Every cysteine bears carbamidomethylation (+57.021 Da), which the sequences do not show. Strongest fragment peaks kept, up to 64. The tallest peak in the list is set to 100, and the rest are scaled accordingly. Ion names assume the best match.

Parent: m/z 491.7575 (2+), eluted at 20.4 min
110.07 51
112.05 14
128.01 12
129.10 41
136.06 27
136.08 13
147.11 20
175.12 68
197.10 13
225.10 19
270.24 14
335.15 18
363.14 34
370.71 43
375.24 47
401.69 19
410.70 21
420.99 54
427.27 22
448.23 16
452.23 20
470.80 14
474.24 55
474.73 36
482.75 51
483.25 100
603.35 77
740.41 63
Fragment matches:
175.12 → y1 +R
375.24 → y3 +TV
603.35 → y5 +LD
740.41 → y6 +H
370.71 → y6^2
225.10 → b2-H2O
363.14 → b3-NH3
482.75 → precursor-H2O^2
483.25 → precursor-NH3^2
110.07 → H immonium
Proposed peptide: QNHLDTVR
How sure: very likely
Theoretical neutral mass: 981.4992 Da | Bond coverage: 4 of 7 | Observed mass: 981.500 Da

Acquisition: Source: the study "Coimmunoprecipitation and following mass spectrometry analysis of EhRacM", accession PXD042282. Sample species: Entamoeba histolytica HM-1:IMSS. Digest: trypsin. Acquired on Orbitrap Fusion Lumos.